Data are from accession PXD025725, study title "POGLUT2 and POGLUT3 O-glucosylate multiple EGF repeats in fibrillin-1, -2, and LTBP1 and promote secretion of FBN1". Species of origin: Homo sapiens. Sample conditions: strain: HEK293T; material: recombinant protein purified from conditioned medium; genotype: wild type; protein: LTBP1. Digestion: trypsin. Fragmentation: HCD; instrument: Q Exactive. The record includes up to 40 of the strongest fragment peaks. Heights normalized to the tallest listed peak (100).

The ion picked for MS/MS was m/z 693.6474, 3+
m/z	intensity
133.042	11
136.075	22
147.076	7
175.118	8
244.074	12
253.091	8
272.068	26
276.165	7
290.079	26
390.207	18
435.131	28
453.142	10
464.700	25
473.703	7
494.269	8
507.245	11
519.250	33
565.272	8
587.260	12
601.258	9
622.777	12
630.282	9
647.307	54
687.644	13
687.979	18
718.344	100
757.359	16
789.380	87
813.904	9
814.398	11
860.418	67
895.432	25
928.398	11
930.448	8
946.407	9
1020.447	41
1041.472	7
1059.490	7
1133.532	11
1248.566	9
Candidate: EC(+57.02)YLKHDLC(+57.02)AAAQENTR, probability 99%
PTMs: carbamidomethylation on C2 and carbamidomethylation on C9
Mass error: -5.1 ppm
Explained intensity: 91%
Bond coverage: 14 of 16
Protein: Stanniocalcin-2 (STC2, O76061)
Order taken from the database: E1-C2, K5-H6
Fragment ions:
133.042,immonium C(cam)
136.075,immonium Y
175.118,y1
253.091,internal HD
272.068,b2-H2O
276.165,y2
290.079,b2
390.207,y3
435.131,b3-H2O
453.142,b3
464.700,b7-H2O++
473.703,b7++
494.269,internal LKHD
519.250,y4
601.258,b9-H2O++
630.282,y5-NH3
647.307,y5
687.644,precursor-H2O+++
687.979,precursor-H2O+++ M+1
718.344,y6
757.359,y13++
789.380,y7
813.904,y14++
814.398,y14++ M+1
860.418,y8
895.432,y15++
928.398,b7-H2O
946.407,b7
1020.447,y9
1041.472,b8-H2O
1059.490,b8
1133.532,y10
1248.566,y11